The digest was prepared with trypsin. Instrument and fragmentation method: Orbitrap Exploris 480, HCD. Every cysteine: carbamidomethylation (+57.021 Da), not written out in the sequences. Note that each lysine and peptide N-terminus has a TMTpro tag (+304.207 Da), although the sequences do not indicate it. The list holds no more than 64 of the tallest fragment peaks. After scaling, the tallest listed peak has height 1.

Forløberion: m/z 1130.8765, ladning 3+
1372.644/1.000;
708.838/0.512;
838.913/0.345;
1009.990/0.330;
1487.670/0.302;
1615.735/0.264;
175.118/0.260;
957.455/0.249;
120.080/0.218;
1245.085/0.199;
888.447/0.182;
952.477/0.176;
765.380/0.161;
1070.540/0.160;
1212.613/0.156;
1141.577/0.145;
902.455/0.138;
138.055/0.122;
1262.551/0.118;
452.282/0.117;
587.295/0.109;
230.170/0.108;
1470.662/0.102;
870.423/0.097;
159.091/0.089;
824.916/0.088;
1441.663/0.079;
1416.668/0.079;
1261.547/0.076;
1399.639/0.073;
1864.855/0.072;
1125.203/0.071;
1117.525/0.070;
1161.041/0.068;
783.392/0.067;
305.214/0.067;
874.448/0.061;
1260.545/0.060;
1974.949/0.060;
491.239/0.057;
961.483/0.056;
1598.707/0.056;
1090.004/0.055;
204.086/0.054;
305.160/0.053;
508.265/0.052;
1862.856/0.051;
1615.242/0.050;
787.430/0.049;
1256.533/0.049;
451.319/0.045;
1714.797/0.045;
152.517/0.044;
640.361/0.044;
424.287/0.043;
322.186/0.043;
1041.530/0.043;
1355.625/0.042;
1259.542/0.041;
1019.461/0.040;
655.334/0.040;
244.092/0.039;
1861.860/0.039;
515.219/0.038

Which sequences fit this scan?
FSTFDRDQDLFVQN[Deamidated]CAALSSGAFWFR (prob. 0.99)

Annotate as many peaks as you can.
imm(F) at 120.080, imm(W) at 159.091, y1+ at 175.118, int. DQ at 244.092, y2-NH3+ at 305.160, intact tag at 305.214, y2+ at 322.186, a1+ at 424.287, b1+ at 452.282, y3-NH3+ at 491.239, y3+ at 508.265, int. DRDQ at 515.219, b7++ at 587.295, b3+ at 640.361, y4+ at 655.334, b9++ at 708.838, b10++ at 765.380, y6+ at 783.392, b4+ at 787.430, b11++ at 838.913, y7+ at 870.423, b12++ at 888.447, b5+ at 902.455, b13++ at 952.477, y8+ at 957.455, b14++ at 1009.990, b6-NH3+ at 1041.530, y9+ at 1070.540, b15++ at 1090.004, p-NH3+++ at 1125.203, y10+ at 1141.577, b17++ at 1161.041, y11+ at 1212.613, y21++ at 1245.085, y12-NH3+ at 1355.625, y12+ at 1372.644, b9-NH3+ at 1399.639, b9+ at 1416.668, y13+ at 1487.670, y14-NH3+ at 1598.707, y14+ at 1615.735, y15+ at 1714.797, y16+ at 1861.860, y16+ isotope at 1862.856, y17+ at 1974.949

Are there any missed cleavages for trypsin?
1 (after R6).

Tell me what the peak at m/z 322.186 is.
The signal at m/z 322.186 corresponds to y2+, namely the last 2 residues (FR), charge 1+.